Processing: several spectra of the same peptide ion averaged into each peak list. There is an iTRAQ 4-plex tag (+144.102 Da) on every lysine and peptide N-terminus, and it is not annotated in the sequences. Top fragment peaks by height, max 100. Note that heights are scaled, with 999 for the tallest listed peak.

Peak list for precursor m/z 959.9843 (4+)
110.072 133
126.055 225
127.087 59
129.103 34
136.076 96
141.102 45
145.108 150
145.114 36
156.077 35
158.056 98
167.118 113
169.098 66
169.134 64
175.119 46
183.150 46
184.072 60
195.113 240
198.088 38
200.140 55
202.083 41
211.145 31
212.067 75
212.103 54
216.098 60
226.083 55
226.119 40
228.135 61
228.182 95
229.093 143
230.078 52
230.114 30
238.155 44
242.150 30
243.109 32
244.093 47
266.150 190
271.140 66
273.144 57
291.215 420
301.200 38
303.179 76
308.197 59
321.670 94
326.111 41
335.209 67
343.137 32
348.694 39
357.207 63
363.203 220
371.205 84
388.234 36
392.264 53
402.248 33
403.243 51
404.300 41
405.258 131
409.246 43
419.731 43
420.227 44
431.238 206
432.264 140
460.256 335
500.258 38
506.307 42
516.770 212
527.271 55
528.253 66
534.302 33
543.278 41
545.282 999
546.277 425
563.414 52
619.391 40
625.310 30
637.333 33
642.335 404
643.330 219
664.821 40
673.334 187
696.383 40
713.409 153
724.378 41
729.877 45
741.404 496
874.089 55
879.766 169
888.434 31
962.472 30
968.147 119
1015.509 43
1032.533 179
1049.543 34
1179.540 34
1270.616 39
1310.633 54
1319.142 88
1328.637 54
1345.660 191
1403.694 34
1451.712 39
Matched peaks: 291.215 -> y1, 405.258 -> y2, 534.302 -> y3, 516.770 -> y7^2, 1345.660 -> y10, 673.334 -> y10^2, 729.877 -> y11^2, 1270.616 -> y21^2, 1319.142 -> y22^2, 879.766 -> y22^3, 1451.712 -> y25^2, 968.147 -> y25^3, 303.179 -> b2, 431.238 -> b3, 545.282 -> b4, 642.335 -> b5, 741.404 -> b6, 388.234 -> y2-NH3, 1328.637 -> y10-NH3, 664.821 -> y10-NH3^2, 1310.633 -> y22-NH3^2, 527.271 -> b4-H2O, 528.253 -> b4-NH3, 625.310 -> b5-NH3, 724.378 -> b6-NH3, 403.243 -> a3, 713.409 -> a6, 141.102 -> internal-PA-CO, 167.118 -> internal-PP-CO, 169.098 -> internal-PA, 183.150 -> internal-PL-CO, 195.113 -> internal-PP, 198.088 -> internal-TN-H2O, 200.140 -> internal-NI-CO, 202.083 -> internal-DN-CO, 211.145 -> internal-PL, 212.103 -> internal-NP, 216.098 -> internal-TN, 226.083 -> internal-EN-H2O, 228.135 -> internal-NI, 229.093 -> internal-NN, 230.078 -> internal-DN, 230.114 -> internal-TQ, 243.109 -> internal-QN, 244.093 -> internal-EN, 266.150 -> internal-PPA, 308.197 -> internal-PPL, 363.203 -> internal-PPPA, 409.246 -> internal-PPLT, 460.256 -> internal-PPPPA, 637.333 -> internal-PPLTNN, 145.108 -> cleaved tag, 546.277 -> b4 13C, 643.330 -> b5 13C
Candidates:
1. GTQNPVPPPPAPPLTNNQGENNIPTDNRNNENK, probability 90%
Elemental formula: C156[13C]6H258N50[15N]2O56
Theoretical neutral mass: 3835.9081 Da
Matched intensity: 72%
Backbone bonds with an ion: 14 of 32
From protein: Uncharacterized protein MAL13P1.336 (MAL13P1.336, Q8ID39)
Protein positions: 250-282
Residues the ladder does not order: G1-T2, P9-A11, P13-N22, P24-D26, N27-N30

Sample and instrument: organism=Plasmodium falciparum. Peptides were fragmented with HCD.